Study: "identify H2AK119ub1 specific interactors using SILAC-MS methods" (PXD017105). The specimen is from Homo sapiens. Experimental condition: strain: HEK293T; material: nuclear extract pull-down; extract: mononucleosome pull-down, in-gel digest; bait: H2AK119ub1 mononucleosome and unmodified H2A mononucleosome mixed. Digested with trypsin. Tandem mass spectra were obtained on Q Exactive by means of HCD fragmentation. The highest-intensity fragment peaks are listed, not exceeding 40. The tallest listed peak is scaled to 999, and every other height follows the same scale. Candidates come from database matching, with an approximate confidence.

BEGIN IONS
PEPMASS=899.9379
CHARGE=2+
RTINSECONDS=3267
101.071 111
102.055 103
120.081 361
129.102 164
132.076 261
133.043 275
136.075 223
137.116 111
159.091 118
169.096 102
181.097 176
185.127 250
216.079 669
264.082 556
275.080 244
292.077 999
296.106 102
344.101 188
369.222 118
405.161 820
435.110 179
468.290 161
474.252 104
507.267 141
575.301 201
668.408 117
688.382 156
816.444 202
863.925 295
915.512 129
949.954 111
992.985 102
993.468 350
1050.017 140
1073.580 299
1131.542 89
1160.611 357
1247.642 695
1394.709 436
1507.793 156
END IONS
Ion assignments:
185.127 y1
474.252 y4
575.301 y5
688.382 y6
816.444 y7
915.512 y8
1073.580 y10
1160.611 y11
1247.642 y12
1394.709 y13
1507.793 y14
292.077 b2
405.161 b3
133.043 a1
264.082 a2
101.071 imm. Q
120.081 imm. F
Shortlist:
  C[+57.0215]MLFSSGTVQLTTTSR[+10.0083] [0.99]
Mods: carbamidomethylation on C1 and a heavy SILAC label on R16
Calculated monoisotopic mass: 1797.8629 Da
Share of listed intensity explained: 59%
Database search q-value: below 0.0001
From protein: PHD finger protein 6 (PHF6, Q8IWS0)
Species: Homo sapiens
Precursor neutral mass: 1797.861 Da